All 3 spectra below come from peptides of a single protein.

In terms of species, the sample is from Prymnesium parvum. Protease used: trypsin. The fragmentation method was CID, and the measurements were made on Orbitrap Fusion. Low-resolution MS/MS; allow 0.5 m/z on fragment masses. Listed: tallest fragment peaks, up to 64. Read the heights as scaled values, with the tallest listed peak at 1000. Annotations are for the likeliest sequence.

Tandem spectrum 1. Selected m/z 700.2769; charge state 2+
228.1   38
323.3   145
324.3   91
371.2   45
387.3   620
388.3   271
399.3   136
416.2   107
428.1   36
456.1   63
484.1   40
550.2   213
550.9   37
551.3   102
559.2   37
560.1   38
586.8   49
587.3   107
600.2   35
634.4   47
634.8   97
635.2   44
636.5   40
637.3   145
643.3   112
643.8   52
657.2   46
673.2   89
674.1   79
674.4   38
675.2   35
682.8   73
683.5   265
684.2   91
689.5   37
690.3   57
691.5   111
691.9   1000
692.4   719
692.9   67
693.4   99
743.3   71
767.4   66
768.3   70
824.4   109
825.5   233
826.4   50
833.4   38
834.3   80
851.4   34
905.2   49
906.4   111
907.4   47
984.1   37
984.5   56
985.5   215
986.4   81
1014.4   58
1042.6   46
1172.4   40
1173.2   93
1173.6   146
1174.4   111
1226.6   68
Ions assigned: 387.3 [y_3 +PDR], 550.2 [y_4 +Y], 767.4 [y_6 +GC[+57.0215]], 824.4 [y_7 +G], 984.5 [y_8 +C[+57.0215]], 1172.4 [y_10 +GM], 586.8 [y_10^2+], 636.5 [y_11^2+ +V], 228.1 [b_2 +QV], 416.2 [b_4 +GM], 690.3 [b_7 +C[+57.0215]GG], 399.3 [b_4-NH3], 559.2 [b_5-NH3], 673.2 [b_7-NH3], 985.5 [a_9], 691.5 [prec-H2O^2+]
Rank 1: QVGMC[+57.0215]GGC[+57.0215]YPDR
Conf.: confident, 99%

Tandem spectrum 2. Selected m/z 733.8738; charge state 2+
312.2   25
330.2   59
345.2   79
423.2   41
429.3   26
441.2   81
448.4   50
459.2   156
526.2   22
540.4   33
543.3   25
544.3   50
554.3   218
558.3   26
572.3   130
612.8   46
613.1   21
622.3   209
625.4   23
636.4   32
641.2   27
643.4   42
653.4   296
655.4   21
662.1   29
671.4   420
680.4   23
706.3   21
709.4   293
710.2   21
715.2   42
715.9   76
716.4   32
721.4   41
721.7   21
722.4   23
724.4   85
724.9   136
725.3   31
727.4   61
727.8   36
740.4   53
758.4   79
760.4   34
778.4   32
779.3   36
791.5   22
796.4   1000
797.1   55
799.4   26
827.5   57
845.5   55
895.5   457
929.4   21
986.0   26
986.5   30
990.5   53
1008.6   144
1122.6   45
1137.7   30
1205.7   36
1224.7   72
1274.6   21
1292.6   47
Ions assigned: 345.2 [y_3 +GLR], 622.3 [y_5 +YN], 709.4 [y_6 +S], 796.4 [y_7 +S], 895.5 [y_8 +V], 448.4 [y_8^2+], 1008.6 [y_9 +L], 1137.7 [y_10 +E], 1224.7 [y_11 +S], 330.2 [b_3 +ELS], 572.3 [b_5 +EL], 671.4 [b_6 +V], 758.4 [b_7 +S], 845.5 [b_8 +S], 1122.6 [b_10 +YN], 1292.6 [b_12 +GL], 778.4 [y_7-H2O], 779.3 [y_7-NH3], 312.2 [b_3-H2O], 554.3 [b_5-H2O], 653.4 [b_6-H2O], 740.4 [b_7-H2O], 827.5 [b_8-H2O], 1274.6 [b_12-H2O], 544.3 [a_5], 643.4 [a_6], 441.2 [b_4-H2O or y_4-H2O], 459.2 [b_4 or y_4], 724.9 [prec-H2O^2+], 710.2 [y_6 13C]
Rank 1: ELSELVSSYNGLR
Conf.: confident, 99%

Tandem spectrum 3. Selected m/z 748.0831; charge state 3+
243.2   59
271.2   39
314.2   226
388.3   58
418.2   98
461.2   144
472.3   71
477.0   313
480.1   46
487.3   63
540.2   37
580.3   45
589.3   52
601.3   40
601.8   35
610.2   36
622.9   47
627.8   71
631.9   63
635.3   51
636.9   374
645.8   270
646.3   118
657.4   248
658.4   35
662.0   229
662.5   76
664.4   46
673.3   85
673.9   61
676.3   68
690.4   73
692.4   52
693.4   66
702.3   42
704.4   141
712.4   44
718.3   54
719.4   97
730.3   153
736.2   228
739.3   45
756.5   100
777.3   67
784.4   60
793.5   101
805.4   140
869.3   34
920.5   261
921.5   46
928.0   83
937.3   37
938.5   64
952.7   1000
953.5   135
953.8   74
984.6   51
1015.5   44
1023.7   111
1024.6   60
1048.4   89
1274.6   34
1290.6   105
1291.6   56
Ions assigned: 388.3 [y_3 +LQK], 487.3 [y_4 +V], 657.4 [y_6 +GL], 756.5 [y_7 +V], 952.7 [y_9 +PV], 477.0 [y_9^2+], 1023.7 [y_10 +A], 662.0 [y_13^2+ +PTT], 719.4 [y_14^2+ +D], 635.3 [b_6], 692.4 [b_7 +G], 805.4 [b_8 +I], 920.5 [b_9 +D], 461.2 [b_9^2+], 610.2 [b_12^2+ +PTT], 1290.6 [b_13 +A], 645.8 [b_13^2+], 793.5 [b_16^2+ +PVV], 928.0 [b_19^2+ +GLV], 984.6 [b_20^2+ +L], 418.2 [b_4-NH3], 601.3 [b_12-H2O^2+], 636.9 [b_13-H2O^2+], 784.4 [b_16-H2O^2+], 664.4 [a_7], 658.4 [y_6 13C], 921.5 [b_9 13C], 953.5 [y_9 13C], 1024.6 [y_10 13C], 1291.6 [b_13 13C]
Rank 1: EHAPSLGIDPTTAPVVGLVLQK
Conf.: confident, 99%

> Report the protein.
magnesium chelatase (AB1Y20_016567, A0AB34ICV3).

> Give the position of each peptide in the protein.
EHAPSLGIDPTTAPVVGLVLQK (326-347), QVGMCGGCYPDR (696-707), ELSELVSSYNGLR (756-768).

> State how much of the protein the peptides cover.
Coverage 3% (47/1401 residues).